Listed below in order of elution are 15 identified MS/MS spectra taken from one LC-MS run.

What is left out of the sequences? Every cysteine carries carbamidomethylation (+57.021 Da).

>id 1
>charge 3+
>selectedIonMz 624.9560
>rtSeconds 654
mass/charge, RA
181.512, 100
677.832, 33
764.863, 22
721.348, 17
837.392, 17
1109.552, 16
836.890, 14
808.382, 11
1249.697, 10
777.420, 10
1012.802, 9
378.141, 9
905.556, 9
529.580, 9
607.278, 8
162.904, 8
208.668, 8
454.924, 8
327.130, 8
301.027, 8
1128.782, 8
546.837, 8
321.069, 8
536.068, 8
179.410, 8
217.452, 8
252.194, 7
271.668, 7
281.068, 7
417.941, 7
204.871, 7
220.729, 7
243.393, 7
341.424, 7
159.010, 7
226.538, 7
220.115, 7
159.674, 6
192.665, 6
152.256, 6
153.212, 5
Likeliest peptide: EAGSSSSSASSSAGSSTAAKR
P(correct): 90%
Chemical formula: C70H121N25O35; Residues the ladder does not order: E1-A2, S7-A9, S10-A13, G14-R21
Fragment assignments: 777.420 = y8, 1109.552 = y12, 677.832 = y15++, 721.348 = y16++, 764.863 = y17++, 808.382 = y18++, 836.890 = y19++, 327.130 = b4-H2O, 837.392 = y19++ iso1

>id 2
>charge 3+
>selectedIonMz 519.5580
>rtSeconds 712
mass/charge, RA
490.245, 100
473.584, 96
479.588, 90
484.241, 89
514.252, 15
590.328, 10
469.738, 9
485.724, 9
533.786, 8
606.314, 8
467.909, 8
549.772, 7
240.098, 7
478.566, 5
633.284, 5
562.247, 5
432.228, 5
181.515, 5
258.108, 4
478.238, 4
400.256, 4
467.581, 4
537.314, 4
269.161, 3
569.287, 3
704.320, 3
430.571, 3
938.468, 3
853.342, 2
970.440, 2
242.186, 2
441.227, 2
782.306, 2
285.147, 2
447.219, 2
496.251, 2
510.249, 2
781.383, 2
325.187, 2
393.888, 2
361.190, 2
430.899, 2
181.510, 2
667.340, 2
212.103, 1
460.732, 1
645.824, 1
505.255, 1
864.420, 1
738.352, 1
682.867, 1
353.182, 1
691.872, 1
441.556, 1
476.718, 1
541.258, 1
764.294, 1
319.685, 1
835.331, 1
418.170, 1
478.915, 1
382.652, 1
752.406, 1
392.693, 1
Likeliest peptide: EAGHDAGSGAAADGADGK
P(correct): 90%
Chemical formula: C60H93N21O28; Residues the ladder does not order: E1-G3, H4-G9, G14-K18
Fragment assignments: 447.219 = y5, 562.247 = y6, 633.284 = y7, 704.320 = y8, 258.108 = b3, 782.306 = b9, 853.342 = b10, 240.098 = b3-H2O, 764.294 = b9-H2O, 382.652 = b9-H2O++, 835.331 = b10-H2O, 418.170 = b10-H2O++

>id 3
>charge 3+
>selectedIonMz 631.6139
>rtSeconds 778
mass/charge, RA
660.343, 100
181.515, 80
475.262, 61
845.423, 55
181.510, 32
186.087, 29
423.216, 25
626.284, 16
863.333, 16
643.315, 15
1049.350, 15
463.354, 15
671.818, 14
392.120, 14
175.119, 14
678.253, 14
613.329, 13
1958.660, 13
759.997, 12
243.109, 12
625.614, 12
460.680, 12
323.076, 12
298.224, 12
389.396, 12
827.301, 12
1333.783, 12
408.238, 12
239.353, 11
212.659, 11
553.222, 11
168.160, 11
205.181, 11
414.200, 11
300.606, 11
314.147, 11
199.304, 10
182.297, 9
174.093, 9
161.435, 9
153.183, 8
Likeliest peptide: SAGGGGM[Oxidation]SGGQGQGQGQGGSVR
P(correct): 90%
Chemical formula: C70H117N29O31S; Residues the ladder does not order: S1-G9, G10-Q11, G12-Q13, G14-Q15, G16-Q17, G18-V21
Fragment assignments: 175.119 = y1, 475.262 = y5, 660.343 = y7, 845.423 = y9, 423.216 = y9++, 678.253 = b9, 863.333 = b11, 643.315 = y7-NH3, 625.614 = p-H2O+++, 186.087 = int GQ, 243.109 = int GGQ, 314.147 = int QGQ

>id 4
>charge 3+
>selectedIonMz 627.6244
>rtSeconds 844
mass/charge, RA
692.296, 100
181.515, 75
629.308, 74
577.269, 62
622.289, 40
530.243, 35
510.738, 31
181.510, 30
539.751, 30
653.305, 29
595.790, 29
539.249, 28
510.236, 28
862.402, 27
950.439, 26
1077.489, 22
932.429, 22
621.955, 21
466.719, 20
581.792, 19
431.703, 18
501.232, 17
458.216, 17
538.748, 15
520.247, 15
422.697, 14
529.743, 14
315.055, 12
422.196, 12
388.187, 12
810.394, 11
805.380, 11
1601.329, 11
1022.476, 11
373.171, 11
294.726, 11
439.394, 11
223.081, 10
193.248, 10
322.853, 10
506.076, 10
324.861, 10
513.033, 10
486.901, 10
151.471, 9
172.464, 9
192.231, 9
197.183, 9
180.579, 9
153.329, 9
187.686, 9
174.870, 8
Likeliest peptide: GLHAHGSGGSASGLDGGGSGSR
P(correct): 90%
Chemical formula: C73H117N29O30; Residues the ladder does not order: G1-S10, G17-R22
Fragment assignments: 520.247 = y6, 577.269 = y7, 692.296 = y8, 805.380 = y9, 862.402 = y10, 431.703 = y10++, 510.738 = y12++, 932.429 = b11, 466.719 = b11++, 510.236 = b12++, 538.748 = b13++, 422.697 = y10-H2O++, 422.196 = b10-H2O++, 501.232 = b12-H2O++, 529.743 = b13-H2O++, 621.955 = p-NH3+++, 373.171 = int SGLD, 622.289 = p-NH3+++ iso1

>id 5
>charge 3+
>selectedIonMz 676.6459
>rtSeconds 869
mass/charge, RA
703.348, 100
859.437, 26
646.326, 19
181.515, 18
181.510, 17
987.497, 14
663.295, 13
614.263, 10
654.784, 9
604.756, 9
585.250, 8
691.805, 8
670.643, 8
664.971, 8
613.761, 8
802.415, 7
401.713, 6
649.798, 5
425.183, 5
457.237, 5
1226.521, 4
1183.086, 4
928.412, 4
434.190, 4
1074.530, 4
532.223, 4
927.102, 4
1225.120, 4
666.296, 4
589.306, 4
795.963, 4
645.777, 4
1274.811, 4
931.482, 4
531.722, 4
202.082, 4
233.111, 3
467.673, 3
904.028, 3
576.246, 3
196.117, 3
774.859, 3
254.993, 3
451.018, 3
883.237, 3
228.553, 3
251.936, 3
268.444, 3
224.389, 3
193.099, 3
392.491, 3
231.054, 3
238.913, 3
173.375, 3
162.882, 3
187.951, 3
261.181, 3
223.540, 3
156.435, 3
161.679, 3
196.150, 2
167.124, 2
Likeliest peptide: QHSAGNASNSSGAGVGGGSNGVR
P(correct): 90%
Chemical formula: C77H126N32O33; Residues the ladder does not order: Q1-A7, S8-N9, G12-A13, G18-R23
Fragment assignments: 589.306 = y6, 646.326 = y7, 703.348 = y8, 802.415 = y9, 401.713 = y9++, 859.437 = y10, 987.497 = y12, 1074.530 = y13, 666.296 = b7, 434.190 = b9++, 585.250 = b13++, 1226.521 = b14, 613.761 = b14++, 663.295 = b15++, 691.805 = b16++, 425.183 = b9-H2O++, 576.246 = b13-H2O++, 604.756 = b14-H2O++, 654.784 = b15-NH3++, 670.643 = p-H2O+++, 202.082 = int SN, 614.263 = b14++ iso1

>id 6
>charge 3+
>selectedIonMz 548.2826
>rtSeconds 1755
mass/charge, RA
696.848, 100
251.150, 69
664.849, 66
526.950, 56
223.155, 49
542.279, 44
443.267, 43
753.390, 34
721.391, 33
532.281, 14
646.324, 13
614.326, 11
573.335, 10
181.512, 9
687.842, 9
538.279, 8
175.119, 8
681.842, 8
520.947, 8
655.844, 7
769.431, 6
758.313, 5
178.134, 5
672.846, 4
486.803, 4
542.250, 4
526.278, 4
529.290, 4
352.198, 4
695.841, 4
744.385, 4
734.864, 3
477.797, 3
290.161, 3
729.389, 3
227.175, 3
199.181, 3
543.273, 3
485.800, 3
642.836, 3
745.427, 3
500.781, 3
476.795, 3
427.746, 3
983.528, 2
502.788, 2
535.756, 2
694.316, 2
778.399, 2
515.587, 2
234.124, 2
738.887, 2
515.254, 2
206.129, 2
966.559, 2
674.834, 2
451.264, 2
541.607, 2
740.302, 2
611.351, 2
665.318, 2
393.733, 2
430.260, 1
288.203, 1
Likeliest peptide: HLTGSM[Oxidation]DVGRPSTLR
P(correct): 99%
Chemical formula: C67H115N23O23S; Residues the ladder does not order: G4-M6, G9-R10, P11-T13
Fragment assignments: 175.119 = y1, 288.203 = y2, 573.335 = y5, 393.733 = y7++, 443.267 = y8++, 500.781 = y9++, 646.324 = y12++, 696.848 = y13++, 753.390 = y14++, 251.150 = b2, 352.198 = b3, 758.313 = b7, 535.756 = b10++, 734.864 = b14++, 769.431 = y7-NH3, 983.528 = y9-NH3, 614.326 = y12-CH4SO++, 664.849 = y13-CH4SO++, 687.842 = y13-H2O++, 721.391 = y14-CH4SO++, 744.385 = y14-H2O++, 694.316 = b7-CH4SO, 740.302 = b7-H2O, 223.155 = a2, 526.950 = p-CH4SO+++, 542.279 = p-H2O+++

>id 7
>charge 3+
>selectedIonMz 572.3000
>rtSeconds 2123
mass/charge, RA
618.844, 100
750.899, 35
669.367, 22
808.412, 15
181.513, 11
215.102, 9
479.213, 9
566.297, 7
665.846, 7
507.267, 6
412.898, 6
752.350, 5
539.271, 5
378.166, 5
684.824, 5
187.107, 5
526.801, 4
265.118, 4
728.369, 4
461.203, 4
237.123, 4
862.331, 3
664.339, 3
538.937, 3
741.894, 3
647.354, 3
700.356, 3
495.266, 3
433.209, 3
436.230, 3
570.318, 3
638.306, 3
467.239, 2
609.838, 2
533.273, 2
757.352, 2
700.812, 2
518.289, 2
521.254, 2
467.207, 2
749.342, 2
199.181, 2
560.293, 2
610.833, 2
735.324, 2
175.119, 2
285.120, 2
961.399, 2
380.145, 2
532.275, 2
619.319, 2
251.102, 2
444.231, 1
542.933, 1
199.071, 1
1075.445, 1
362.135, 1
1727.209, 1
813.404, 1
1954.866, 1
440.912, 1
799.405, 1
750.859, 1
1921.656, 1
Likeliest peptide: VDYTPSPQAIRQPSR
P(correct): 99%
Chemical formula: C74H119N23O24; Residues the ladder does not order: P7-S14
Fragment assignments: 175.119 = y1, 526.801 = y9++, 570.318 = y10++, 618.844 = y11++, 669.367 = y12++, 750.899 = y13++, 808.412 = y14++, 215.102 = b2, 378.166 = b3, 479.213 = b4, 518.289 = y9-NH3++, 609.838 = y11-H2O++, 741.894 = y13-H2O++, 799.405 = y14-H2O++, 461.203 = b4-H2O, 187.107 = a2, 566.297 = p-H2O+++, 237.123 = int YT-CO, 265.118 = int YT, 362.135 = int DYT-H2O, 380.145 = int DYT

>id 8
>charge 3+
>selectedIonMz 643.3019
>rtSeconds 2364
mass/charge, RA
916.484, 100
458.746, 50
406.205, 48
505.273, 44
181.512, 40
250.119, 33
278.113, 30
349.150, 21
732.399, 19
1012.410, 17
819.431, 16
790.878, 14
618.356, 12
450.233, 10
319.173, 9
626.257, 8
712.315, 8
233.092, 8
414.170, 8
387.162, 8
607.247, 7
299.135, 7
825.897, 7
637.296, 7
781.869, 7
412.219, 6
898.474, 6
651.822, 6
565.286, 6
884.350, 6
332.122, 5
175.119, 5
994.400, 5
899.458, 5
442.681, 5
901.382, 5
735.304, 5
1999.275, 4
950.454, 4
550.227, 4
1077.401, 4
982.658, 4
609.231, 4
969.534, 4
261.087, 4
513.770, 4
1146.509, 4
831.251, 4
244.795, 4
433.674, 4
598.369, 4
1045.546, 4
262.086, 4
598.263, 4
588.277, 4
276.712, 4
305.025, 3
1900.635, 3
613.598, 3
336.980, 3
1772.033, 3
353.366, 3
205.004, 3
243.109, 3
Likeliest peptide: NYAGGYSGGGQPSNLVSSGR
P(correct): 99%
Chemical formula: C80H122N26O30; Residues the ladder does not order: N1-Y2, G4-Y6, S7-G10, S18-G19
Fragment assignments: 175.119 = y1, 319.173 = y3, 406.205 = y4, 505.273 = y5, 618.356 = y6, 732.399 = y7, 819.431 = y8, 916.484 = y9, 458.746 = y9++, 651.822 = y14++, 825.897 = y18++, 278.113 = b2, 349.150 = b3, 626.257 = b6, 884.350 = b10, 1012.410 = b11, 898.474 = y9-H2O, 899.458 = y9-NH3, 450.233 = y9-NH3++, 513.770 = y10-H2O++, 781.869 = y17-NH3++, 261.087 = b2-NH3, 332.122 = b3-NH3, 609.231 = b6-NH3, 994.400 = b11-H2O, 250.119 = a2, 598.263 = a6, 637.296 = p-H2O+++, 243.109 = int GGQ, 299.135 = int PSN, 412.219 = int PSNL

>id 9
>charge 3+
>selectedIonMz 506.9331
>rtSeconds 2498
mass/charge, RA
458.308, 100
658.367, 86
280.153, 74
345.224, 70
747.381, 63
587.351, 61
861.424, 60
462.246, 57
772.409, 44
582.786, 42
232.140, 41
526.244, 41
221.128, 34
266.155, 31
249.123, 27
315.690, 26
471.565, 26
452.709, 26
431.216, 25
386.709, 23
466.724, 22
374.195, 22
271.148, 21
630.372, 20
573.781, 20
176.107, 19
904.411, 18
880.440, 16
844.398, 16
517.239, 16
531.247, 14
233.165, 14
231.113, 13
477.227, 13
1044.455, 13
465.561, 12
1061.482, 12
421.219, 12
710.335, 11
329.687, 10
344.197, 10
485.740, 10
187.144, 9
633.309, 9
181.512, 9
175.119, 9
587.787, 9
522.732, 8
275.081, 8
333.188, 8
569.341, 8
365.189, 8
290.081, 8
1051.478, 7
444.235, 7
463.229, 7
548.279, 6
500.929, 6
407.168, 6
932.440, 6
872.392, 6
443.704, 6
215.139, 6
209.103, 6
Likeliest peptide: FRASPVNCELLGR
P(correct): 99%
Chemical formula: C65H107N21O19S; Residues the ladder does not order: F1-S4
Fragment assignments: 175.119 = y1, 232.140 = y2, 345.224 = y3, 458.308 = y4, 587.351 = y5, 747.381 = y6, 374.195 = y6++, 861.424 = y7, 431.216 = y7++, 462.246 = b4, 280.153 = b5++, 658.367 = b6, 329.687 = b6++, 772.409 = b7, 386.709 = b7++, 932.440 = b8, 466.724 = b8++, 1061.482 = b9, 531.247 = b9++, 587.787 = b10++, 569.341 = y5-H2O, 365.189 = y6-H2O++, 844.398 = y7-NH3, 444.235 = b4-H2O, 271.148 = b5-H2O++, 1044.455 = b9-NH3, 522.732 = b9-NH3++, 630.372 = a6, 500.929 = p-H2O+++, 275.081 = int NC, 290.081 = int CE

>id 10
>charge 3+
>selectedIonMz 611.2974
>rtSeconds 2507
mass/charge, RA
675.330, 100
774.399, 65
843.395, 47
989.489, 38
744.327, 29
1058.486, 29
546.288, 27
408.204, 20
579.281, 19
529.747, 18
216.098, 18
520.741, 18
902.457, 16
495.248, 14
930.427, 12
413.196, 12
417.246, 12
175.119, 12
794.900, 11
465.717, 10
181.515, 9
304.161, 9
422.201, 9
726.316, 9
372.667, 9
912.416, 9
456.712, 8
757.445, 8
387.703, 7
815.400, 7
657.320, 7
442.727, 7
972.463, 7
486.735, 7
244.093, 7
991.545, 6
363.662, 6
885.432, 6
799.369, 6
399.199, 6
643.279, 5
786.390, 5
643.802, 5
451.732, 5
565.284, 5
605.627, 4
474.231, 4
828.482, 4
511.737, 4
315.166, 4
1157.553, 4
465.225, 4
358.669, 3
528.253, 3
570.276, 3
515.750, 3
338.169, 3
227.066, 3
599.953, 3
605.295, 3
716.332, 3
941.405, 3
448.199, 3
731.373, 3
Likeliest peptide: DQQRDTVSQVEELER
P(correct): 99%
Chemical formula: C73H122N24O31; Residues the ladder does not order: D1-Q2, Q3-R4
Fragment assignments: 175.119 = y1, 304.161 = y2, 417.246 = y3, 546.288 = y4, 675.330 = y5, 338.169 = y5++, 774.399 = y6, 387.703 = y6++, 902.457 = y7, 451.732 = y7++, 989.489 = y8, 495.248 = y8++, 794.900 = y13++, 244.093 = b2, 528.253 = b4, 643.279 = b5, 744.327 = b6, 372.667 = b6++, 843.395 = b7, 422.201 = b7++, 930.427 = b8, 465.717 = b8++, 1058.486 = b9, 529.747 = b9++, 1157.553 = b10, 579.281 = b10++, 643.802 = b11++, 657.320 = y5-H2O, 885.432 = y7-NH3, 442.727 = y7-H2O++, 972.463 = y8-NH3, 486.735 = y8-NH3++, 786.390 = y13-NH3++, 227.066 = b2-NH3, 726.316 = b6-H2O, 363.662 = b6-H2O++, 413.196 = b7-H2O++, 912.416 = b8-H2O, 456.712 = b8-H2O++, 520.741 = b9-H2O++, 570.276 = b10-H2O++, 216.098 = a2, 716.332 = a6, 815.400 = a7, 605.295 = p-H2O+++, 605.627 = p-NH3+++, 315.166 = int VSQ

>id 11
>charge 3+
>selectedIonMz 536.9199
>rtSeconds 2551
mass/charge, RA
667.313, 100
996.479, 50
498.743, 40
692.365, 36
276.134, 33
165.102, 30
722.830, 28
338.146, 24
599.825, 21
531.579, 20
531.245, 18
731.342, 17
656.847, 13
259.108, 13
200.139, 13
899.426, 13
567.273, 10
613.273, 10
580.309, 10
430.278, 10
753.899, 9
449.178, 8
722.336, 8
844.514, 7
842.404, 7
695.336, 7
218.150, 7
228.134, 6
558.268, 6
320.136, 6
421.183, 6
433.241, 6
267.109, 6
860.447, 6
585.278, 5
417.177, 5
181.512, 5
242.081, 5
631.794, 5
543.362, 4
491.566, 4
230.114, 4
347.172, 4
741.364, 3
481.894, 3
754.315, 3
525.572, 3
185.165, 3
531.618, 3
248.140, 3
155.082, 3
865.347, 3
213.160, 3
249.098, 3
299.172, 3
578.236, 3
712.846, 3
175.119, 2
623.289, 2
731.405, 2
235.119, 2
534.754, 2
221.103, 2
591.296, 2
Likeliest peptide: FQAEHPGFDFSQAK
P(correct): 99%
Chemical formula: C74H101N19O22; Residues the ladder does not order: S11-Q12, A13-K14
Fragment assignments: 218.150 = y2, 433.241 = y4, 580.309 = y5, 695.336 = y6, 842.404 = y7, 899.426 = y8, 996.479 = y9, 498.743 = y9++, 567.273 = y10++, 631.794 = y11++, 667.313 = y12++, 731.342 = y13++, 276.134 = b2, 347.172 = b3, 613.273 = b5, 200.139 = y2-H2O, 558.268 = y10-H2O++, 722.336 = y13-H2O++, 259.108 = b2-NH3, 248.140 = a2, 585.278 = a5, 531.245 = p-NH3+++, 155.082 = int PG, 235.119 = int HP, 249.098 = int EH-H2O, 267.109 = int EH, 320.136 = int AEH-H2O, 338.146 = int AEH, 417.177 = int PGFD, 421.183 = int EHPG, 531.579 = p-NH3+++ iso1

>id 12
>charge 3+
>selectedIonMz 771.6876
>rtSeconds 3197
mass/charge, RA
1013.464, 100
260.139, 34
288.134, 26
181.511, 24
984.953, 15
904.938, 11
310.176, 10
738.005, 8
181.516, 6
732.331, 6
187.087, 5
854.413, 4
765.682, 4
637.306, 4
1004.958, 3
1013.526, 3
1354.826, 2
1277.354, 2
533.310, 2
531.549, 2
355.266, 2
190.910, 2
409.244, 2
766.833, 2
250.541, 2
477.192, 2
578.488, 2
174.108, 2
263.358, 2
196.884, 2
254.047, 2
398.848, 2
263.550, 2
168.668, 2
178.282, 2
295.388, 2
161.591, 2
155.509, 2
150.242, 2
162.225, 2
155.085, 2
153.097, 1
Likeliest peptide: TWGCTYTAVREEYEASVYK
P(correct): 90%
Chemical formula: C103H149N25O34S; Residues the ladder does not order: Y6-V9, R10-S16, Y18-K19
Fragment assignments: 310.176 = y2, 409.244 = y3, 637.306 = y10++, 854.413 = y14++, 904.938 = y15++, 984.953 = y16++, 1013.464 = y17++, 738.005 = y18+++, 288.134 = b2, 1004.958 = y17-NH3++, 260.139 = a2, 765.682 = p-H2O+++

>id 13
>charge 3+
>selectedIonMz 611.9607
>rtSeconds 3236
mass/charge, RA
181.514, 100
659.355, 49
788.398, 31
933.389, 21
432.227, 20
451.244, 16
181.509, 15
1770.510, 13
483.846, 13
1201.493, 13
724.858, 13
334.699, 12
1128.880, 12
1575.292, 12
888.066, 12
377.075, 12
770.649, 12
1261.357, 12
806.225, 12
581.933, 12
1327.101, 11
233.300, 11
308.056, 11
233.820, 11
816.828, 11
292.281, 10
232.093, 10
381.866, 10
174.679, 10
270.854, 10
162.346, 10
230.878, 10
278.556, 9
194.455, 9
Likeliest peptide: SGSPGPGTYELEGGLGPMK
P(correct): 90%
Chemical formula: C79H124N20O28S; Residues the ladder does not order: S1-S3, P4-G5, P6-E10, G13-L15, G16-K19
Fragment assignments: 432.227 = y4, 659.355 = y7, 788.398 = y8, 451.244 = y9++, 724.858 = y14++, 232.093 = b3, 933.389 = b10

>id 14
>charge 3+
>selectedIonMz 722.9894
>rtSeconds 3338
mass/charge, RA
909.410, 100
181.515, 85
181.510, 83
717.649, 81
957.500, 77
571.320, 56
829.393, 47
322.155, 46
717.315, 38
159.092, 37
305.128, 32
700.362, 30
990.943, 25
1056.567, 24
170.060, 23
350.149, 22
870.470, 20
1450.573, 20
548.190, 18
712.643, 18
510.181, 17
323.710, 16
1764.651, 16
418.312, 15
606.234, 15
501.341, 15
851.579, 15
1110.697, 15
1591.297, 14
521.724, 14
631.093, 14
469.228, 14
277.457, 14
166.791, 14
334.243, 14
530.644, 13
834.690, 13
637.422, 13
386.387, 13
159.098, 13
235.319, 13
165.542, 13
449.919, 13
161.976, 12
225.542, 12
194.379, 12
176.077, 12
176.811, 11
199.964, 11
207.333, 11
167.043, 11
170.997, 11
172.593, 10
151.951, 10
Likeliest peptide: WYCFDDSHVSAVEPEAVR
P(correct): 90%
Chemical formula: C96H135N25O31S; Residues the ladder does not order: F4-H8, A11-V12, P14-R18
Fragment assignments: 571.320 = y5, 700.362 = y6, 870.470 = y8, 957.500 = y9, 1056.567 = y10, 829.393 = y15++, 909.410 = y16++, 990.943 = y17++, 350.149 = b2, 510.181 = b3, 322.155 = a2, 717.315 = p-NH3+++, 159.092 = W immonium, 717.649 = p-NH3+++ iso1

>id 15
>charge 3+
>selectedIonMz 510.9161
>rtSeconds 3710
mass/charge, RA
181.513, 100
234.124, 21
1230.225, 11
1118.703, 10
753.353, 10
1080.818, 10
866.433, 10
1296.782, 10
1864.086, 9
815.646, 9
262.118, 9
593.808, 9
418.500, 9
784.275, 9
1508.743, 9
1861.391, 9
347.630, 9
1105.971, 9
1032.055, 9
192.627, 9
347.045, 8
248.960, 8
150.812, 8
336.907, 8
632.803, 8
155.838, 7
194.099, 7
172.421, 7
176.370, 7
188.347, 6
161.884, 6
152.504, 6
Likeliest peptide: NFFGAQINSFETR
P(correct): 90%
Chemical formula: C69H99N19O21; Residues the ladder does not order: N1-F2, F3-Q6, N8-R13
Fragment assignments: 753.353 = y6, 866.433 = y7, 262.118 = b2, 234.124 = a2

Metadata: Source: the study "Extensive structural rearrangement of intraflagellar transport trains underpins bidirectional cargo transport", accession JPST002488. The sample material stems from Chlamydomonas reinhardtii. The sample: strain: CC-4422 (dhc1b-3, mt+); genotype: dhc1b-3 temperature-sensitive dynein-2 heavy chain mutant; material: cilia; treatment: 34 °C for 10 hours, in situ DSSO cross-linking; medium: Tris-acetate-phosphate (TAP); extract: DSSO cross-linked peptides, size exclusion chromatography fraction; fraction: SEC B12. Peptides were produced with trypsin as the protease. Source instrument: Orbitrap Eclipse.